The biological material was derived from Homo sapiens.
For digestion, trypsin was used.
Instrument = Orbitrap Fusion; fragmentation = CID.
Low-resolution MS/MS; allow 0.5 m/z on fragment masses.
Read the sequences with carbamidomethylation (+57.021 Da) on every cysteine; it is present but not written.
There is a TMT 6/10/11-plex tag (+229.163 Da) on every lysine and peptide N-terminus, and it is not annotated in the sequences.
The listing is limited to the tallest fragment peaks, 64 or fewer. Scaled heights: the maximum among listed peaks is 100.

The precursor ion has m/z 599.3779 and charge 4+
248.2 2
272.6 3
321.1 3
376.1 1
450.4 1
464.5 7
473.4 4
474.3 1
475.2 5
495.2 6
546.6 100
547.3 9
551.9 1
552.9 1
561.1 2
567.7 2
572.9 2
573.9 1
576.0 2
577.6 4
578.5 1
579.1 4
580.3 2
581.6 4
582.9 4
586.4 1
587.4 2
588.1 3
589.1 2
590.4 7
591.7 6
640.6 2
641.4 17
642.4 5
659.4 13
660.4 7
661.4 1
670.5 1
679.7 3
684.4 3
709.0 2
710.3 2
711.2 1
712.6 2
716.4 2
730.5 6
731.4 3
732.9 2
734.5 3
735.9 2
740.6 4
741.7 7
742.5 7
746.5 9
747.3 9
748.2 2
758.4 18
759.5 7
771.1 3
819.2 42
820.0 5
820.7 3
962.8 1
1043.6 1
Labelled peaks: 464.5 -> y4++ | 473.4 -> y2 | 474.3 -> y2 13C | 475.2 -> b3 | 546.6 -> y9+++ | 547.3 -> b10-H2O++ or b10-NH3++ | 659.4 -> b5 | 660.4 -> b5 13C | 734.5 -> b11++ | 758.4 -> b6 | 759.5 -> b6 13C | 819.2 -> y9++
Proposed peptide: SASPSVPGPTKPKPK, probability 99%
Mods: only the fixed ones | Formula: C98[13C]16H192N22[15N]4O28 | Monoisotopic mass: 2393.4818 Da | Mass error: +0.3 ppm | Share of listed intensity explained: 56% | Bonds covered: 5 of 14 | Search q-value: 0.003 | Source protein: Histone-lysine N-methyltransferase 2A (KMT2A, Q03164) | Position in protein: 3525-3539 | Order not fixed by the main ion series: S1-S3, P4-S5, P7-K11, P12-K13, P14-K15